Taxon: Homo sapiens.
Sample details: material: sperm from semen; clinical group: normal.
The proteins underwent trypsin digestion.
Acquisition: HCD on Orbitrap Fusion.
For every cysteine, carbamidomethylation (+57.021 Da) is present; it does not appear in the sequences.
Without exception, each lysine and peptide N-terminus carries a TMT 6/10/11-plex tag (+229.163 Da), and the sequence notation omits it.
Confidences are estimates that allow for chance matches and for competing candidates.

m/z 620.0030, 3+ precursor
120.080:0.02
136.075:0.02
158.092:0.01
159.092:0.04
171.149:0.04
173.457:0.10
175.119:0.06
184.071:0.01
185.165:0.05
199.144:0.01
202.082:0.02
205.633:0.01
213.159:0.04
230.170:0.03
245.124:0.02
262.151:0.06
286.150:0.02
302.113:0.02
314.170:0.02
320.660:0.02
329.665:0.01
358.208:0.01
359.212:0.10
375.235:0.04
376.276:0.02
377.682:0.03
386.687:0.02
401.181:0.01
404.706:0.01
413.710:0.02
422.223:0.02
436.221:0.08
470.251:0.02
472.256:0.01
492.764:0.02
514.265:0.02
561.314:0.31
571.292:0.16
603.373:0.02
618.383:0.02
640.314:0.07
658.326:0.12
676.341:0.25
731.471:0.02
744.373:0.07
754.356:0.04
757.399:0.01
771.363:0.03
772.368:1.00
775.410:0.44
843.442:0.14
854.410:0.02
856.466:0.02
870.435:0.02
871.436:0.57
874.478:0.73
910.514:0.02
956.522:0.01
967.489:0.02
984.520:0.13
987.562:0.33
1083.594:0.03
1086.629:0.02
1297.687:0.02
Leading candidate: EPDSNVIVVDWLSR
Reliability: 99%
Modifications: only the fixed ones; Chemical formula: C80[13C]4H133N20[15N]O26; Explained intensity: 90%; Cleavages seen: 12 of 13; Protein match: Lipoprotein lipase (LPL, P06858); Position in protein: 103-116; Organism: Homo sapiens; Precursor neutral mass: 1856.987 Da
Assignments: y1 (175.119) | y2 (262.151) | y3 (375.235) | y4 (561.314) | y5 (676.341) | y6 (775.410) | y7 (874.478) | y8 (987.562) | y9 (1086.629) | b1 (359.212) | b3 (571.292) | b4 (658.326) | b5 (772.368) | b6 (871.436) | b7 (984.520) | b8 (1083.594) | b10 (1297.687) | y1-NH3 (158.092) | y2-NH3 (245.124) | y3-NH3 (358.208) | y6-H2O (757.399) | y7-H2O (856.466) | b4-H2O (640.314) | b5-H2O (754.356) | b6-NH3 (854.410) | b7-NH3 (967.489) | a5 (744.373) | a6 (843.442) | a7 (956.522) | int VV-CO (171.149) | int SN-H2O (184.071) | int VI-CO (185.165) | int VV (199.144) | int SN (202.082) | int VI (213.159) | int DW (302.113) | int VVD (314.170) | int VDW (401.181) | int VDWL (514.265) | immonium W (159.092) | whole tag (230.170)